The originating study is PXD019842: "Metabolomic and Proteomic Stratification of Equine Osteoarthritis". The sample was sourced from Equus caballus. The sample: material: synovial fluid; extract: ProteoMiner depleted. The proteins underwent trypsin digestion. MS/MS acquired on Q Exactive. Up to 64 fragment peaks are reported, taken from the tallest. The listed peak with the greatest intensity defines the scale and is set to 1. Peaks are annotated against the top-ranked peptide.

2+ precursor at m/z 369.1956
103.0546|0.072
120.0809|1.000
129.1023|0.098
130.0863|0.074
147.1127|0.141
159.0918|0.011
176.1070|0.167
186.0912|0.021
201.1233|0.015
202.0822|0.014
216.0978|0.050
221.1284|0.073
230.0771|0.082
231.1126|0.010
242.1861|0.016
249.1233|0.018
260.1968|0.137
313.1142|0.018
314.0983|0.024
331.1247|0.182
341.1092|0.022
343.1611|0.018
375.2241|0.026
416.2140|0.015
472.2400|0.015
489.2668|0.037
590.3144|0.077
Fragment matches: 120.0809 immonium F | 129.1023 y1-18 | 130.0863 y1-17 | 147.1127 y1 | 216.0978 b3 | 242.1861 y2-18 | 260.1968 y2 | 313.1142 b4-18 | 331.1247 b4
Plausible peptides:
#1 AGSDFIK (high)
Modifications: none
Molecular formula: C33H52N8O11
Mass error: +1.5 ppm
Explained intensity: 71%
Cleavages seen: 4 of 6
Stretches of unproven order: A1-S3